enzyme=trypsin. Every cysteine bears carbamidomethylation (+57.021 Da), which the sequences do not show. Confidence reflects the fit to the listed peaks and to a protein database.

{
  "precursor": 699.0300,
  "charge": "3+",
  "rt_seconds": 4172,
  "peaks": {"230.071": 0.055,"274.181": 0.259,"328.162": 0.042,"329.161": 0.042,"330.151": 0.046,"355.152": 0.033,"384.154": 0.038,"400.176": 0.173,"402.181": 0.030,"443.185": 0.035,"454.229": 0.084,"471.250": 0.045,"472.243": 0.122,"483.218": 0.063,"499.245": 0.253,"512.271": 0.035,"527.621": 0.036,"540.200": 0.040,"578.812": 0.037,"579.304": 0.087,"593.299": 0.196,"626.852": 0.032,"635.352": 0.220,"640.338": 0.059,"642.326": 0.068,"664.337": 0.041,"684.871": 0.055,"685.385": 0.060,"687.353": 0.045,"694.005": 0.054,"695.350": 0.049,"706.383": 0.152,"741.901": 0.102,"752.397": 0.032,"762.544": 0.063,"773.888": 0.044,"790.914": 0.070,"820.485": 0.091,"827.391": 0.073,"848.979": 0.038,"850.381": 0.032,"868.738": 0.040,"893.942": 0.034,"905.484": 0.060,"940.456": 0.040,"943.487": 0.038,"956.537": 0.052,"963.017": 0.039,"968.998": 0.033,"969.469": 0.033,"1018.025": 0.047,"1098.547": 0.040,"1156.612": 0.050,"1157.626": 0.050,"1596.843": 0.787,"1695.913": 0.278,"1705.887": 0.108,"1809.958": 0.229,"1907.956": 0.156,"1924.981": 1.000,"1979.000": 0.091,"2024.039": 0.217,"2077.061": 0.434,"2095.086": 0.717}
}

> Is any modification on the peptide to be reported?
No modifications to list.

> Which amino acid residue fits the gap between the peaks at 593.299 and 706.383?
gap=113.084; residue=leucine or isoleucine (L/I); residue mass=113.084

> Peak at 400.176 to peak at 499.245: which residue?
The observed gap, 99.069, agrees with the residue mass of valine (V), 99.068.

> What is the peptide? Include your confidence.
- AVDNVNNVIAEHIIGFDVR - 99%

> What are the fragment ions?
ion	m/z
int(NVN)	328.162
b4	400.176
int(DNVN)	443.185
b5	499.245
y10++	578.812
y5	593.299
y11++	635.352
b13++	695.350
y6	706.383
y13++	741.901
y16++	905.484
y8	956.537
y10	1156.612
y10 iso1	1157.626
y14	1596.843
y15	1695.913
y16	1809.958
y17-NH3	1907.956
y17	1924.981
y18	2024.039
p	2095.086

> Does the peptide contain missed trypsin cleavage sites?
None.